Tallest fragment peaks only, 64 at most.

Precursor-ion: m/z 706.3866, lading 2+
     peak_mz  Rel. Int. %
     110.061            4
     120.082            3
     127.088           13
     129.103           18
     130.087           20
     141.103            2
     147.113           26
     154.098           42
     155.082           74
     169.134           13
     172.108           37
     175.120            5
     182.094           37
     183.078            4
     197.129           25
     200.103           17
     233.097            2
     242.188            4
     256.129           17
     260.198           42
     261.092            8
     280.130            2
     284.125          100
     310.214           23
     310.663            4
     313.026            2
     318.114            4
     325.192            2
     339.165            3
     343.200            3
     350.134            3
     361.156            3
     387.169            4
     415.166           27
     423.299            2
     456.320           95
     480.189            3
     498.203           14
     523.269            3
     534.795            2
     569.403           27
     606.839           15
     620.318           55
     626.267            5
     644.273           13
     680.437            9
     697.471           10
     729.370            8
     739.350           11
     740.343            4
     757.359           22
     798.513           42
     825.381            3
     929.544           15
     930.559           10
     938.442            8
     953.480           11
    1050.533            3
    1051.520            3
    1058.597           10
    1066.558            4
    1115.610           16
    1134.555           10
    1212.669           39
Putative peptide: QAPGEMTQLPVIK (very strong)
PTMs: none; Calculated monoisotopic mass: 1410.7541 Da; Precursor error: +3.2 ppm; Bonds covered: 10 of 12; Protein match: Cyclic AMP-responsive element-binding protein 3-like protein 1 (CREB3L1, Q96BA8); Position in protein: 172-184; Neutral mass: 1410.759 Da
Identified fragments: PG-28 internal (127.088), y1-18 (129.103), y1-17 (130.087), y1 (147.113), PG internal (155.082), PV-28 internal (169.134), a2 (172.108), b2-18 (182.094), b2-17 (183.078), PV internal (197.129), b2 (200.103), MT internal (233.097), y2-18 (242.188), y2 (260.198), EM internal (261.092), b3-17 (280.130), PGE internal (284.125), LPV internal (310.214), GEM internal (318.114), TQL internal (343.200), MTQ internal (361.156), PGEM internal (415.166), LPVI internal (423.299), y4 (456.320), y5 (569.403), y11^2 (606.839), PGEMTQ internal (644.273), y6-17 (680.437), y6 (697.471), y7 (798.513), y8 (929.544), b9-18 (938.442), y9 (1058.597), y10 (1115.610), b11-18 (1134.555), y11 (1212.669)

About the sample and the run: Origin (species): Homo sapiens. The method of fragmentation was HCD.